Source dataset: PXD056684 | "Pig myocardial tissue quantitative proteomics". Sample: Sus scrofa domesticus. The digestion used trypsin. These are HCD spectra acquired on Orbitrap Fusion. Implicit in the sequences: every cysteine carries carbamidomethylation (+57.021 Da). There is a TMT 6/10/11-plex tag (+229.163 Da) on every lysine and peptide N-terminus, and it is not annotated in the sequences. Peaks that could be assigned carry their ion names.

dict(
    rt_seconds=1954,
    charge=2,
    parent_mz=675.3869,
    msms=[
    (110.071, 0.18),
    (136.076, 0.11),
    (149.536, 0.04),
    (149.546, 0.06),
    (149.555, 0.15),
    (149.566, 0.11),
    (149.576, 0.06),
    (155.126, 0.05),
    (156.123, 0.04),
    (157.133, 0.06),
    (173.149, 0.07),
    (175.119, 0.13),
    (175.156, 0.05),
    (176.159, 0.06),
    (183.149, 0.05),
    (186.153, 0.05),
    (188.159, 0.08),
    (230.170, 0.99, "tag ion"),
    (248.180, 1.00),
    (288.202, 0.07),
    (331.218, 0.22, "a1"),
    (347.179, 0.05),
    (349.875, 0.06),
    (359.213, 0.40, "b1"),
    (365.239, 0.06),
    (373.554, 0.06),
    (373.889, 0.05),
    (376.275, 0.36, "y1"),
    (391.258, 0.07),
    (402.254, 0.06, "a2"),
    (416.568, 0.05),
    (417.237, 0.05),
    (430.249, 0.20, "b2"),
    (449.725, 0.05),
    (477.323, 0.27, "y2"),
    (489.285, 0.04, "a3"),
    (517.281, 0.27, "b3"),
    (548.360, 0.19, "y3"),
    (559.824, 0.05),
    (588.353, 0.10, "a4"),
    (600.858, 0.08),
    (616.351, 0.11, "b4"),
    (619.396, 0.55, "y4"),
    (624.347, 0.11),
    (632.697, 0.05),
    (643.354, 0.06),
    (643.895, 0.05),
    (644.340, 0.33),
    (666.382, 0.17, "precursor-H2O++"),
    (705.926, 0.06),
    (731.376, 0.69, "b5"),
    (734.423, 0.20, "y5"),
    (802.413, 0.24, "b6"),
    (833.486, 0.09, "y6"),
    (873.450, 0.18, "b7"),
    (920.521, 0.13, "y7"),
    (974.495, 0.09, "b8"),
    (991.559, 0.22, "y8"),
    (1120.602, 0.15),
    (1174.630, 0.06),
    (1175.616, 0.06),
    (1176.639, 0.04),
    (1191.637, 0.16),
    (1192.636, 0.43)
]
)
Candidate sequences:
1. EASVDAATK	0.99
Modified residues: only the fixed ones
Chemical formula: C52[13C]8H102N12[15N]2O20
Monoisotopic mass: 1348.7604 Da
Error: -0.8 ppm
Intensity explained: 56%
Bonds covered: 8 of 8
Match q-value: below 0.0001
Precursor neutral mass: 1348.759 Da
Residues whose order the peaks leave open: none